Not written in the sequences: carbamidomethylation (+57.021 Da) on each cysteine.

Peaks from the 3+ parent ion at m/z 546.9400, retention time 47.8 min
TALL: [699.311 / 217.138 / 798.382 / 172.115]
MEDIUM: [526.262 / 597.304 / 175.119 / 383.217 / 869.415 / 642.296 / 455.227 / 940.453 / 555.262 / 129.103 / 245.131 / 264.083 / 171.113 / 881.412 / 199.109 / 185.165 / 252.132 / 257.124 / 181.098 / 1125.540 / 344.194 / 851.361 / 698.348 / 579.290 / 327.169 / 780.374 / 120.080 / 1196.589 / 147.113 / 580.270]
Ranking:
* MLPTAGQAAVGSGDAHR	0.99
Mods: none; Chemical formula: C67H111N23O23S; Mass error: +2.3 ppm; Matched intensity: 73%; Bonds covered: 11 of 16; Measured neutral mass: 1637.798 Da
Fragment ions: 171.113 is int AV, 175.119 is y1, 181.098 is int PT-H2O, 199.109 is int PT, 217.138 is a2, 245.131 is b2, 257.124 is int AGQ, 383.217 is y3, 455.227 is int PTAGQ, 526.262 is int PTAGQA, 555.262 is y5, 642.296 is y6, 699.311 is y7, 780.374 is y8-H2O, 798.382 is y8, 869.415 is y9, 940.453 is y10, 1125.540 is y12, 1196.589 is y13

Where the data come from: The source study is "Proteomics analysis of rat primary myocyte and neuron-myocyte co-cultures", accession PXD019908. The sample was sourced from Rattus norvegicus. Sample details: material: neonatal cardiomyocyte and sympathetic neuron co-culture cells; treatment: co-culture with sympathetic stellate neurons. Digestion of the proteins employed trypsin. MS instrument: Q Exactive.